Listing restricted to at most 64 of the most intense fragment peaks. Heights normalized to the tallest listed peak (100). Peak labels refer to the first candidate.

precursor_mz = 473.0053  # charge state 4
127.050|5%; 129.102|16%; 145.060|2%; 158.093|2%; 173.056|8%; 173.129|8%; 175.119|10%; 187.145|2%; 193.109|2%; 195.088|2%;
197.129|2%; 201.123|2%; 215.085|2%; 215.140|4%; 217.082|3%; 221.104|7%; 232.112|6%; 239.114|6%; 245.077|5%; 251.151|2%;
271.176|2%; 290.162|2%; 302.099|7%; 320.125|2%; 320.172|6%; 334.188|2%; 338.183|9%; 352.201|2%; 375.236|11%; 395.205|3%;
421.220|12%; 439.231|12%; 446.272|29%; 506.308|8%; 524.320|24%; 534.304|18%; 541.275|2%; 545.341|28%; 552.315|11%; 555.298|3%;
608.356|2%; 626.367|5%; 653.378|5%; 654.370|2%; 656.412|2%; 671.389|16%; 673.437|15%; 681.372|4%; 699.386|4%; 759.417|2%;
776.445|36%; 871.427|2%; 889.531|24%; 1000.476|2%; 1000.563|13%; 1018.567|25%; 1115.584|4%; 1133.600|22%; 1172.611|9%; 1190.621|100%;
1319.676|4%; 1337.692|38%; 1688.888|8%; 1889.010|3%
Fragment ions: 1190.621 y11, 1337.692 y12, 776.445 y7, 446.272 y4, 545.341 y5, 1018.567 y9, 889.531 y8, 524.320 a5, 1133.600 y10, 534.304 b5-H2O, 671.389 a6, 673.437 y6, 1000.563 y9-H2O, 439.231 b4, 421.220 b4-H2O, 552.315 b5, 375.236 y3, 175.119 y1, 338.183 b3, 1172.611 y11-H2O, 173.056 int(GD), 173.129 a2, 1688.888 y15, 302.099 int(GDE), 221.104 int(HT-H2O), 232.112 int(CK), 239.114 int(HT), 320.172 b3-H2O, 245.077 int(DE), 215.140 int(TL), 699.386 b6, 1115.584 y10-H2O, 681.372 b6-H2O, 1319.676 y12-H2O, 217.082 int(DE-CO), 251.151 int(LH), 656.412 y6-NH3, 158.093 y1-NH3, 871.427 b8, 320.125 int(FGD), 187.145 int(TL-CO), 759.417 y7-NH3, 145.060 int(GD-CO), 1000.476 b9, 271.176 y2-NH3, 352.201 int(LHT), 334.188 int(LHT-H2O), 201.123 b2, 197.129 int(TL-H2O)
Rank 1: SLHTLFGDELCKVASLR (prob. 0.99)
Modified residues: none; Monoisotopic mass: 1887.9877 Da; Explained intensity: 90%; From protein: Albumin (ALB, P02769); Neutral mass: 1887.992 Da

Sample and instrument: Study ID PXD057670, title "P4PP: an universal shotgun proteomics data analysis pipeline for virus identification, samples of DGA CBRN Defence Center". A shotgun proteomics data analysis pipeline and database were developed to identify human-infectious virus species from proteomic data. For evaluation, supernatants of Vero cell cultures infected with three Togaviridae (Rio Negro, Sindbis and Pixuna virus) and a negative sample were analysed. Digestion enzyme: trypsin. Spectra were acquired on Q Exactive.